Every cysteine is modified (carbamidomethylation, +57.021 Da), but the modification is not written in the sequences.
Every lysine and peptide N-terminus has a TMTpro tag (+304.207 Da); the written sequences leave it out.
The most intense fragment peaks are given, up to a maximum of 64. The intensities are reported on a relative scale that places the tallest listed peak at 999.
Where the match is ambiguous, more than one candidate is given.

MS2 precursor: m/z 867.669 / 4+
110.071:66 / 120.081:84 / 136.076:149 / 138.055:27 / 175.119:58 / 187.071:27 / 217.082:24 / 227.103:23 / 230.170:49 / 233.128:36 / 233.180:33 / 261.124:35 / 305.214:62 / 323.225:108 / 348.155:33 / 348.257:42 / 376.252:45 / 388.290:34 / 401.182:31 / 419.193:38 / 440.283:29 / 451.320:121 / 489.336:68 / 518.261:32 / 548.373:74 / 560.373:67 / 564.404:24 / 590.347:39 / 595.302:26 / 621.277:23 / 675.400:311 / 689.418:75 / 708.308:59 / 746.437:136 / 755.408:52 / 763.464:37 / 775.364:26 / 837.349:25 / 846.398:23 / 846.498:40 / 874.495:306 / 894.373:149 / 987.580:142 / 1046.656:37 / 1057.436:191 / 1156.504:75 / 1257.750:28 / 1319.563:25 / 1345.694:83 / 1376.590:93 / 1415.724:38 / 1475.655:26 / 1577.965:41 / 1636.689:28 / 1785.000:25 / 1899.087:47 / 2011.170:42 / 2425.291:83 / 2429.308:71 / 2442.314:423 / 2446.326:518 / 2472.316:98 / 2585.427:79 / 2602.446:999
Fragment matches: y1 +R (175.119), y5 (621.277), y6 +S (708.308), y7 +E (837.349), y8 +G (894.373), y9 +Y (1057.436), y10 +V (1156.504), y11 +Y (1319.563), y12 +G (1376.590), y13 +V (1475.655), b1 +A (376.252), b2 +L (489.336), b3 +A (560.373), b4 +D (675.400), b5 +A (746.437), b6 +Q (874.495), b7 +I (987.580), a1 (348.257), a6 (846.498), internal PYS (348.155), internal PYSA (419.193), internal PYSAV (518.261), imm(Y) (136.076), tag ion (305.214)
First choice: ALADAQIPYSAVEQACVGYVYGESTCGQR
Est. probability: 99%
Next best: none
Molecular formula: C143[13C]7H232N38[15N]2O50S2 | Calculated monoisotopic mass: 3466.6458 Da | Explained intensity: 37% | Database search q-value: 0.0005 | Protein match: Sterol carrier protein 2 (Scp2, A6JYU0) | Position in protein: 46-74 | Species: Rattus norvegicus | Order taken from the database: P8-C16, T25-Q28

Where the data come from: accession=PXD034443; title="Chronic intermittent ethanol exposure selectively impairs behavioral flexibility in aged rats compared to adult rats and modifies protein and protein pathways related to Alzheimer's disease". Sample origin: Rattus norvegicus. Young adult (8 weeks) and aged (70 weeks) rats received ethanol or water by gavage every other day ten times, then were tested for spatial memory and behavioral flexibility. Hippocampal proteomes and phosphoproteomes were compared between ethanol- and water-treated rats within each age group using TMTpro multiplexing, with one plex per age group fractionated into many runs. The sample: material: hippocampus; time: aged (70 weeks old at start); tmt mix: ethanol gavage and water gavage rats; fraction: 21. The proteins were cleaved with trypsin. The instrument used was Q Exactive HF.